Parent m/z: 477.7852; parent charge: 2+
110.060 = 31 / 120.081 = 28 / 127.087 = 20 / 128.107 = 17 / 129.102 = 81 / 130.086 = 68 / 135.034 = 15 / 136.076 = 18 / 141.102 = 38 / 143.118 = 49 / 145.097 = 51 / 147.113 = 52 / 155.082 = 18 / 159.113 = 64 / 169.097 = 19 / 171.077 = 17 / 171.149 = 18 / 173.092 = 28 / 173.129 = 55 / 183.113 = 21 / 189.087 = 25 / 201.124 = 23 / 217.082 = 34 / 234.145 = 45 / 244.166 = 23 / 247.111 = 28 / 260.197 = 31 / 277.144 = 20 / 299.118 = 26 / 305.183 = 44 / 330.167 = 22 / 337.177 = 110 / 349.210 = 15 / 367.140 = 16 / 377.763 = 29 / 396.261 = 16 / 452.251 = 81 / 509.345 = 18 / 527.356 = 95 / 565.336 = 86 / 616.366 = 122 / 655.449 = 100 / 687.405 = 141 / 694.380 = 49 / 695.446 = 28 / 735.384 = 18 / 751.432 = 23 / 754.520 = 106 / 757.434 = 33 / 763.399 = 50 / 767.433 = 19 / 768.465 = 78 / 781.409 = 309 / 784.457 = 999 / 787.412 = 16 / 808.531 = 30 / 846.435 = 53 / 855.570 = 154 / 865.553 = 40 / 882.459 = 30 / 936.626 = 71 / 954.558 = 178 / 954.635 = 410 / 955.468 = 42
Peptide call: AVPAGPLTTK - 99%
Modifications: none | Monoisotopic mass: 953.5546 Da | Precursor mass error: +1.3 ppm | Matched intensity: 38% | Backbone bonds with an ion: 5 of 9 | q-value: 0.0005 | Organism: Homo sapiens | Order not shown by the fragments: A1-V2, G5-L7
Ion assignments: 147.113 = y(1), 349.210 = y(3), 616.366 = y(6), 687.405 = y(7), 784.457 = y(8), 129.102 = y(1)-H2O, 130.086 = y(1)-NH3, 767.433 = y(8)-NH3, 143.118 = a(2), 954.558 = prec
Looks chimeric with: ATSEIFASK, 2+, precursor 477.25. Ions: 173.092 = b(2), 234.145 = y(2), 305.183 = y(3), 452.251 = y(4), 565.336 = y(5), 694.380 = y(6), 781.409 = y(7), 882.459 = y(8)

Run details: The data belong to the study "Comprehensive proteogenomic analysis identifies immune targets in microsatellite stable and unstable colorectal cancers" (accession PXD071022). The sample was obtained from Homo sapiens. The sample: material: primary tumor tissue (colon); clinical group: gastrointestinal stromal tumor; extract: HLA class I peptides (W6/32 immunoprecipitation). Note that the peptides were measured with no protease digestion. The mass spectrometer used for acquisition was Orbitrap Ascend.